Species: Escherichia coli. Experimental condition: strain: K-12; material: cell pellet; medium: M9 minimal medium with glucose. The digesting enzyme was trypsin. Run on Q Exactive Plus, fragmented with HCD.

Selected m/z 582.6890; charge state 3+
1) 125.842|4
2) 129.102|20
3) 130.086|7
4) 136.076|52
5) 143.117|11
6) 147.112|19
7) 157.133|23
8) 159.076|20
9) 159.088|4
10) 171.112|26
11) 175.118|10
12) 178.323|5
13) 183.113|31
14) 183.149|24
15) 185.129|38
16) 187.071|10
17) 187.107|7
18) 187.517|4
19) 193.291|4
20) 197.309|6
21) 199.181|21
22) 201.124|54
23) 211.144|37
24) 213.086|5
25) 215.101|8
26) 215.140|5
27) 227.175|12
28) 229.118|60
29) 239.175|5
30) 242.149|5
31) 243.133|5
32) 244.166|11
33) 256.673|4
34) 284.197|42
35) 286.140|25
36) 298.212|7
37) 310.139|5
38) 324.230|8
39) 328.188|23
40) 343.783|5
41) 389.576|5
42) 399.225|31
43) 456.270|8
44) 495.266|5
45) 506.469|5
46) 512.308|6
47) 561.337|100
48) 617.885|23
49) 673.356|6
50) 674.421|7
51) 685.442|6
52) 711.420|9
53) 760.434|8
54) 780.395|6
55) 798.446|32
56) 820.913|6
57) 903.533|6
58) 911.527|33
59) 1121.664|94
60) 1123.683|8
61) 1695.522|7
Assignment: LDVALLPLLSHQLSVK
Probability: 0.99
Competing matches: none found
PTMs: none
Share of listed intensity explained: 76%
Protein: Protein AsmA (asmA, P28249)
Position in protein: 87-102
Measured neutral mass: 1745.045 Da
Residues the ladder does not order: L1-D2, P7-L8, H11-V15
Peak assignments: 129.10 y1-H2O | 130.09 y1-NH3 | 143.12 internal VA-CO | 147.11 y1 | 157.13 internal AL-CO | 171.11 internal VA | 183.15 internal LP-CO | 185.13 internal AL | 187.11 internal SV | 199.18 internal LL-CO | 201.12 a2 | 211.14 internal LP | 215.10 internal DV | 215.14 y4-NH3²⁺ | 227.18 internal LL | 229.12 b2 | 242.15 internal QL | 284.20 internal VAL | 286.14 internal DVA | 298.21 internal ALL | 324.23 internal LLP | 328.19 b3 | 399.23 b4 | 456.27 y8²⁺ | 512.31 b5 | 561.34 y10²⁺ | 617.89 y11²⁺ | 674.42 y12²⁺ | 711.42 y6 | 798.45 y7 | 911.53 y8 | 1121.66 y10